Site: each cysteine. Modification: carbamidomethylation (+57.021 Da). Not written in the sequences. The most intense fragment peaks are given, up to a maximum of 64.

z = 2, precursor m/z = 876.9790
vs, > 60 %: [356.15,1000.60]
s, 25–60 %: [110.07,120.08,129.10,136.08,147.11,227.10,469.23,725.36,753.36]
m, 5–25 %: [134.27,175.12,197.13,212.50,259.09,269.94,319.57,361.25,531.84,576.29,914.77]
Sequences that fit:
- PEELFHPLTSLQTLK (99%)
Elemental formula: C81H129N19O24; Monoisotopic mass: 1751.9458 Da; Precursor mass error: -1.3 ppm; Explained intensity: 73%; Bond coverage: 7 of 14; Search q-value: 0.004; Species: Homo sapiens; Residues whose order the peaks leave open: P1-E2, F5-H6, P7-S10, L11-Q12, T13-L14
Ion assignments: 110.07: H immonium, 120.08: F immonium, 129.10: y1-18, 147.11: y1, 227.10: b2, 259.09: internal-EE, 356.15: b3, 361.25: y3, 469.23: b4, 576.29: b10(2+), 725.36: a6, 753.36: b6, 1000.60: y9

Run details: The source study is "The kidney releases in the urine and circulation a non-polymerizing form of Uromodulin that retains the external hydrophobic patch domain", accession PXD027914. The origin of the sample is Homo sapiens. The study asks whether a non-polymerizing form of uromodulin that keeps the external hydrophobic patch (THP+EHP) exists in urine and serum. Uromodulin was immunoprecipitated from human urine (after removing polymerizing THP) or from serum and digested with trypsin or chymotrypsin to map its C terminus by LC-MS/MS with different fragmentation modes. Recorded for this sample: material: urine; method: Orbitrap Exploris 480, FAIMS 3 compensation voltages, 180 min gradient. The proteins had been digested by trypsin. Frag. method: HCD.